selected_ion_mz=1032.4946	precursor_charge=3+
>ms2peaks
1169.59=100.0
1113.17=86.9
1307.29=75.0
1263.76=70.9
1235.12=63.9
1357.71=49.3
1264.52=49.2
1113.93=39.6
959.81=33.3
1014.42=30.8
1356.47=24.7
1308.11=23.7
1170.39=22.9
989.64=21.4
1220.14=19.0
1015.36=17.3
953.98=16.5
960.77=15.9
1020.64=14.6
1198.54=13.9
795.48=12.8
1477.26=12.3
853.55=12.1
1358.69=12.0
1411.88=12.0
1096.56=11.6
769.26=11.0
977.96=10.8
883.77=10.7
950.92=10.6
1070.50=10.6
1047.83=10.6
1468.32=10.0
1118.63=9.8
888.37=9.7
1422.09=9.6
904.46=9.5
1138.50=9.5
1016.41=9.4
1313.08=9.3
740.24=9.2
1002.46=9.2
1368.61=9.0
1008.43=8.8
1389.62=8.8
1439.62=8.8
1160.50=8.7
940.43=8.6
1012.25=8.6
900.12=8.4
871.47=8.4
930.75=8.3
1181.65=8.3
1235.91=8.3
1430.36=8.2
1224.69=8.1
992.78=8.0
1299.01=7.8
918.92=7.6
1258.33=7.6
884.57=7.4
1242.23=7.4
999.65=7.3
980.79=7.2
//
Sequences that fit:
* AFYTSGMLMDVLTEFGELSDEITQNRK, 0.99
Mods: none | Theoretical neutral mass: 3094.4627 Da | Precursor mass error: -0.2 ppm | Order not fixed by the main ion series: A1-F2, M7-L8, D10-V11, L12-E14, G16-D20, E21-K27
Labelled peaks:
y7 888.37
y12 1389.62
y13(2+) 769.26
y16(2+) 940.43
y18(2+) 1047.83
y19(2+) 1113.17
y21(2+) 1235.12
y22(2+) 1263.76
y23(2+) 1307.29
y24(2+) 1357.71
y25(3+) 959.81
b9 1002.46
b7-18 740.24
b11-18 1198.54
b8 or y7-17 871.47

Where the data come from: Sampled organism(s): Bemisia tabaci. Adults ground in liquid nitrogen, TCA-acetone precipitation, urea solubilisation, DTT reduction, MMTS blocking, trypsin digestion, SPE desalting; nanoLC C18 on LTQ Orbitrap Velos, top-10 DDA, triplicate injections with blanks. Experimental condition: material: whole adult insects; medium: cotton seedlings. Digestion was done with trypsin. The peptides were measured on LTQ Orbitrap Velos. Fragment tolerance: 0.5 m/z.